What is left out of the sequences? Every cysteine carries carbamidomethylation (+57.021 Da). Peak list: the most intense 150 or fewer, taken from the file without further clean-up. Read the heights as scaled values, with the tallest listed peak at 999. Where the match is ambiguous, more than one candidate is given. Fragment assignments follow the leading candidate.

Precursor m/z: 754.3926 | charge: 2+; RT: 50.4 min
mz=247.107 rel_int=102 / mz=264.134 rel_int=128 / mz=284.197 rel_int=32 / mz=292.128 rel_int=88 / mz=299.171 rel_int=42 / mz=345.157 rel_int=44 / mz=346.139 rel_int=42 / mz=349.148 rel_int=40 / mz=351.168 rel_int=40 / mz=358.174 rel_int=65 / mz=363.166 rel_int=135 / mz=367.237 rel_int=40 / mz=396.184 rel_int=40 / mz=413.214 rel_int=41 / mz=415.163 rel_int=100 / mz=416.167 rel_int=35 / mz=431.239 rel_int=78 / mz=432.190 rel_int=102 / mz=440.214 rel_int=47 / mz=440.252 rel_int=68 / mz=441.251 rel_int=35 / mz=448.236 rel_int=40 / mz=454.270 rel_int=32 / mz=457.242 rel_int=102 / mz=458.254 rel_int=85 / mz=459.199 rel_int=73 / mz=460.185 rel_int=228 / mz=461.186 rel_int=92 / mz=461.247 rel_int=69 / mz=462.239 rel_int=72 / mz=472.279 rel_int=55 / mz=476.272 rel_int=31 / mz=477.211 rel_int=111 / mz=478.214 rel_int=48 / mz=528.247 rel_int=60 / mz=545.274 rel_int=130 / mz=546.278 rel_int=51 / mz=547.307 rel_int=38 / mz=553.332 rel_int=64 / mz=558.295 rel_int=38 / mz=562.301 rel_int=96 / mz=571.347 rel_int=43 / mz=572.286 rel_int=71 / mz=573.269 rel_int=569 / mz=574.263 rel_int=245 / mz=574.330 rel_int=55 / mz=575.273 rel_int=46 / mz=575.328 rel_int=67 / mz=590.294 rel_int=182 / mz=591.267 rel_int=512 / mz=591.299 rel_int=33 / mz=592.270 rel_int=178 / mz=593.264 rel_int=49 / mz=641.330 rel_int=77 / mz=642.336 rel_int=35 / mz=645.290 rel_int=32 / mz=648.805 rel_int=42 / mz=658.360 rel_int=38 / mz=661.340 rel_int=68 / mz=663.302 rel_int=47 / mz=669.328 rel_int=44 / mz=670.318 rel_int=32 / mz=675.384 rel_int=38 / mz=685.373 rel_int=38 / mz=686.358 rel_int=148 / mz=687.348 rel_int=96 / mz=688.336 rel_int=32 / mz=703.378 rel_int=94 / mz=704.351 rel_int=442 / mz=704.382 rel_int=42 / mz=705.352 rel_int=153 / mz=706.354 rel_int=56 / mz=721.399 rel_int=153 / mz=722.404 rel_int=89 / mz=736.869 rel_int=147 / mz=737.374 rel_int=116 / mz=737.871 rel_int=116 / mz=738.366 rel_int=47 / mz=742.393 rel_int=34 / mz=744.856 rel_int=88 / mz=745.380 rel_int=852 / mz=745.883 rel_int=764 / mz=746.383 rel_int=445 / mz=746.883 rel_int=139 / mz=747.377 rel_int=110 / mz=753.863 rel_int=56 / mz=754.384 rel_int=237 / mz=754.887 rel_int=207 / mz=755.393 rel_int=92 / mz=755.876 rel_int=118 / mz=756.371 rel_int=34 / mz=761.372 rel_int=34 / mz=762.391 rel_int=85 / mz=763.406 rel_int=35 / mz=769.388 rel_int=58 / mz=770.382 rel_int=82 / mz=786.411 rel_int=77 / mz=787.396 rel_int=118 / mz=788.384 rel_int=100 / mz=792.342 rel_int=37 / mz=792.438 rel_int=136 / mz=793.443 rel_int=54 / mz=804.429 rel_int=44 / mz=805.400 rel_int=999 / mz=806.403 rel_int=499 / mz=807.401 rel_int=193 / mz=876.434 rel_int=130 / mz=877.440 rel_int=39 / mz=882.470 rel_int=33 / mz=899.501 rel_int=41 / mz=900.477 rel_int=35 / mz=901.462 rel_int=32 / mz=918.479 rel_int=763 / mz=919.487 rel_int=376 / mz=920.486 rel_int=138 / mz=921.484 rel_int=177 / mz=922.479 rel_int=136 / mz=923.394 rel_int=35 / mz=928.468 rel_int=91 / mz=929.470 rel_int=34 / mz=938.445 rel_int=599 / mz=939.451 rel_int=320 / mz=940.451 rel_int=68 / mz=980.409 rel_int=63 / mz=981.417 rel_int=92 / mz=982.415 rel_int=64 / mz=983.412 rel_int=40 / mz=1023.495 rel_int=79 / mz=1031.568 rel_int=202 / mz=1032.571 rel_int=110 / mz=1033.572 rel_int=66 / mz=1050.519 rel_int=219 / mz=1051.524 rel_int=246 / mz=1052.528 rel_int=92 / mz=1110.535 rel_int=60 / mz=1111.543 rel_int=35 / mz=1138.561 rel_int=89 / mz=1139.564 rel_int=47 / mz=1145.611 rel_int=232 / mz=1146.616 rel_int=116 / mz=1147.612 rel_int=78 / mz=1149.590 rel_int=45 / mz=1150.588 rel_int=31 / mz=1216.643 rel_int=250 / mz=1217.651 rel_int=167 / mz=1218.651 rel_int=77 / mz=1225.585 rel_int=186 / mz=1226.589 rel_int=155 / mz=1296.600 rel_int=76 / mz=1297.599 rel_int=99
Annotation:
- a2, 264.134
- b2, 292.128
- internal ANL, 299.171
- b3-H2O, 345.157
- b3-NH3, 346.139
- internal YAN, 349.148
- b3, 363.166
- y3, 431.239
- b4-H2O, 459.199
- b4-NH3, 460.185
- b4-NH3 13C, 461.186
- internal YANL, 462.239
- b4, 477.211
- b4 13C, 478.214
- a5, 562.301
- b5-H2O, 572.286
- b5-NH3, 573.269
- b5, 590.294
- y4, 591.267
- b5 13C, 591.299
- y4 13C, 592.270
- a6, 675.384
- b6-H2O, 685.373
- b6-NH3, 686.358
- b6, 703.378
- y5, 704.351
- b6 13C, 704.382
- y5 13C, 705.352
- y5 13C2, 706.354
- precursor-H2O++, 745.380
- precursor-H2O++ 13C, 745.883
- precursor-H2O++ 13C2, 746.383
- precursor-H2O++ 13C3, 746.883
- precursor++, 754.384
- precursor++ 13C, 754.887
- precursor++ 13C2, 755.393
- b7-H2O, 786.411
- b7-NH3, 787.396
- b7, 804.429
- y6, 805.400
- y6 13C, 806.403
- y6 13C2, 807.401
- b8-H2O, 899.501
- b8-NH3, 900.477
- y7-NH3, 901.462
- y7, 918.479
- y7 13C, 919.487
- y7 13C2, 920.486
- y8, 1031.568
- y8 13C, 1032.571
- y8 13C2, 1033.572
- y9, 1145.611
- y9 13C, 1146.616
- y9 13C2, 1147.612
- y10, 1216.643
- y10 13C, 1217.651
- y10 13C2, 1218.651
Likeliest peptide: QYANLLTICQQR
Reliability: 99%
Runners-up: none
PTMs: only the fixed ones | Formula: C64H106N20O20S | Mass error: +6.2 ppm | Matched intensity: 59% | Measured neutral mass: 1506.771 Da | Order not shown by the fragments: Q1-Y2, Q10-R12
Probably co-isolated: TAANVEEAFINTAR, 2+, precursor 753.88. Ions: b4 358.174, b5 457.242, y4 461.247, y5 574.330, y6 721.399, y7 792.438, y8 921.484, y9 1050.519, y10 1149.590

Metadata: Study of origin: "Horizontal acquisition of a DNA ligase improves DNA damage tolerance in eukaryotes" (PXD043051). Sample origin: Adineta vaga. Digestion: trypsin. Recorded on timsTOF Pro.